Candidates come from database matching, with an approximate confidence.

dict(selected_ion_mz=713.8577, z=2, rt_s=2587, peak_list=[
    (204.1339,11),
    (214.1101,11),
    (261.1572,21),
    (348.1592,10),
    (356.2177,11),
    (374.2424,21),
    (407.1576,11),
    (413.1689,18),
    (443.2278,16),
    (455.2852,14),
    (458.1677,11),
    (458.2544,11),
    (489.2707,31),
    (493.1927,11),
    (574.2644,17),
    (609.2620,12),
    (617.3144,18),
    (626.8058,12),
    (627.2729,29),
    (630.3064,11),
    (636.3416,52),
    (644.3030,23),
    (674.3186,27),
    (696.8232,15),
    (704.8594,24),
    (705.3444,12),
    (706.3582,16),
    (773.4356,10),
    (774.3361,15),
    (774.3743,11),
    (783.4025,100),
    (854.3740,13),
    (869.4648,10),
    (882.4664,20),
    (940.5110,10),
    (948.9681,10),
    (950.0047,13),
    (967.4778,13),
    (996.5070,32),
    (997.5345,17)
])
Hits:
#1 GTASNNVFFDINK, probability 0.99
Matched intensity: 51% | Bonds covered: 7 of 12 | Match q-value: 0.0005 | Residues the ladder does not order: G1-N5, N12-K13
Marked peaks:
* 261.16 = y2
* 374.24 = y3
* 489.27 = y4
* 636.34 = y5
* 783.40 = y6
* 882.47 = y7
* 996.51 = y8
* 644.30 = b7
* 627.27 = b7-NH3
* 774.34 = b8-NH3
* 704.86 = precursor-H2O++
* 705.34 = precursor-NH3++

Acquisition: Sample origin: Phocaeicola dorei CL02T00C15. The study asks how Bacteroides species change Clostridioides difficile toxin expression in mixed biofilms. Proteomics compares Phocaeicola (Bacteroides) dorei biofilms grown alone with biofilms co-cultured with C. difficile, three biological replicates each. Conditions of this sample: strain: CL02T00C15; medium: SAB+ broth. enzyme=trypsin. What were the spectra measured on? timsTOF Pro.